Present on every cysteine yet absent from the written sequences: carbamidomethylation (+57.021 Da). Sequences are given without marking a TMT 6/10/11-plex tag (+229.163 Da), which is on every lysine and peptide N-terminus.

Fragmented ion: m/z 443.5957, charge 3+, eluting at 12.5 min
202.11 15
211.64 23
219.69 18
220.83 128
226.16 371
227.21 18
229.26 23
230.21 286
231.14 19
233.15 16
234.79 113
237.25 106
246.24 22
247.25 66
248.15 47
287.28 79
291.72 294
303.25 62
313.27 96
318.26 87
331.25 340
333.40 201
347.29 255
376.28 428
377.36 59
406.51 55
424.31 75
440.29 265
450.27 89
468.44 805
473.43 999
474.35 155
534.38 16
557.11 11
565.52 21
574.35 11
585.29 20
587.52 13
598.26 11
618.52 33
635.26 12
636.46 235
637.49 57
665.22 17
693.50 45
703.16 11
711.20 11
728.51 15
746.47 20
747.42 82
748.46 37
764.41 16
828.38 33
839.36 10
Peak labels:
ion	m/z
y2	473.43
b2 or b6-H2O(2+)	468.44
y1	376.28
b1	331.25
a2	440.29
b4(2+)	347.29
y3	636.46
y2+i	474.35
b2(2+)	234.79
y2(2+)	237.25
b2-H2O	450.27
a1	303.25
y1+i	377.36
y3+i	637.49
b4	693.50
y3-H2O	618.52
b3	565.52
First choice: THPQYPK
Estimated confidence: 0.99
Calculated monoisotopic mass: 1327.7654 Da | Precursor mass error: -0.1 ppm | Matched intensity: 64% | Backbone bonds with an ion: 6 of 6 | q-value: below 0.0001 | From protein: Hexokinase HKDC1 (Hkdc1, Q91W97) | Residues: 419-425 | Taxon: Mus musculus | Observed mass: 1327.765 Da

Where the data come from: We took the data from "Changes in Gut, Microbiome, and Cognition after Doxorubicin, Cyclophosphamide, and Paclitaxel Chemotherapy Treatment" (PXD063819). Taxonomy: Mus musculus. Protease for the digest: trypsin. The measurements were made on Orbitrap Eclipse. Fragments were measured at unit resolution, so match them within 0.5 m/z.